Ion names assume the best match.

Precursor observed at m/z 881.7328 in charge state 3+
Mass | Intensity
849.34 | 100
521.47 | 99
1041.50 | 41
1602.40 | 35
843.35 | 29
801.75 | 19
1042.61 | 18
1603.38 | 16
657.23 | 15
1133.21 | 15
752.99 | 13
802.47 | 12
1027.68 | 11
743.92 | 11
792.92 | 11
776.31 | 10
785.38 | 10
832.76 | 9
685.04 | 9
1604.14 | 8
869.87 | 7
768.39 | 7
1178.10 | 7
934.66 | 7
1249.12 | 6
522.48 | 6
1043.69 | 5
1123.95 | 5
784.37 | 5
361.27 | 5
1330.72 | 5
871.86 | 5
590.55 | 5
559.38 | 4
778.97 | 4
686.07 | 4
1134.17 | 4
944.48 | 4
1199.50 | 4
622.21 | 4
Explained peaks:
ion	m/z
y7	776.31
y9	944.48
y10	1041.50
y10++	521.47
y13++	685.04
y14++	768.39
y15++	832.76
y20++	1133.21
b5	657.23
b13	1602.40
b16++	934.66
b17++	1027.68
b21++	1199.50
b22++	1249.12
y16-H2O++	871.86
y20-H2O++	1123.95
b3-H2O	361.27
b5-H3PO4	559.38
b7-H3PO4	785.38
b13-H3PO4++	752.99
b13-H2O++	792.92
b13++ or b14-H3PO4++	801.75
precursor-H3PO4+++	849.34
y10 M+1	1042.61
b13 M+1	1603.38
Sequence: HLQPT[+79.9663]PEPQS[+79.9663]PTEPPAWGSSIVK
Confidence: 95%
Modifications: phosphorylation on T5 and phosphorylation on S10; Monoisotopic mass: 2642.1819 Da; Explained intensity: 80%; Bond coverage: 11 of 22; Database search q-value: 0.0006; Organism: Mus musculus; Order not shown by the fragments: H1-Q3, P4-T5, P6-P8, P11-E13, P15-A16, G18-I21

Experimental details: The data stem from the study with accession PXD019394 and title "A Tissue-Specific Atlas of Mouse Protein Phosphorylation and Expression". The sample was obtained from Mus musculus. The sample: run type: fraction series; material: testis; extract: phosphopeptides, SCX-IMAC enrichment; fraction: 5. The enzyme used for digestion was trypsin. MS instrument: LTQ Orbitrap | fragmentation: CID. The fragment scans are low resolution (about ±0.5 m/z).